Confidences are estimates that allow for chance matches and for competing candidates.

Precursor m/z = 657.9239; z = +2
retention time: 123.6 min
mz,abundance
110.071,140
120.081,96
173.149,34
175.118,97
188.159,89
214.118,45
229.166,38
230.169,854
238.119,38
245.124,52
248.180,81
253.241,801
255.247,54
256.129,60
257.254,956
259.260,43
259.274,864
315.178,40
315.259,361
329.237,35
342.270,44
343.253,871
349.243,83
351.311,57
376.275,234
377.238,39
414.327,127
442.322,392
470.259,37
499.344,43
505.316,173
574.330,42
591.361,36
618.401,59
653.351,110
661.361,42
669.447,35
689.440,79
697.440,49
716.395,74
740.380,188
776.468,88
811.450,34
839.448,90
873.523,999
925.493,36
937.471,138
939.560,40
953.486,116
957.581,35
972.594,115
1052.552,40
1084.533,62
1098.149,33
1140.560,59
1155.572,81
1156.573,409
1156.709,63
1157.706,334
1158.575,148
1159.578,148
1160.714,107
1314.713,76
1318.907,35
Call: [TMT6plex]-LVPSALEK[TMT6plex]
Estimated confidence: almost certain
PTMs: a TMT 6/10/11-plex tag on the N-terminus and a TMT 6/10/11-plex tag on K8
Theoretical neutral mass: 1313.8324 Da
Mass error: +0.6 ppm
Share of listed intensity explained: 42%
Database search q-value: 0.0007
Protein match: Glutathione peroxidase (MGAL_10B089564, A0A8B6FFK4)
Protein positions: 160-167
Observed mass: 1313.833 Da
Stretches of unproven order: none
Fragment annotation: 230.169 whole tag; 238.119 int. PSA-H2O; 256.129 int. PSA; 315.259 a1; 343.253 b1; 376.275 y1; 414.327 a2; 442.322 b2; 505.316 y2; 618.401 y3; 669.447 a5; 689.440 y4; 697.440 b5; 776.468 y5; 873.523 y6; 939.560 b7; 972.594 y7

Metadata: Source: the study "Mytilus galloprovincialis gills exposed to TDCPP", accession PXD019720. The sample comes from Mytilus galloprovincialis. Sample conditions: run type: fraction series; material: gills; mixed conditions: control, solvent control (acetone) and TDCPP 10 µg/L at 7 and 28 days; extract: high pH reversed-phase peptide fraction; fraction: fraction 6. The protein sample was treated with trypsin for digestion. The instrument was LTQ Orbitrap Elite.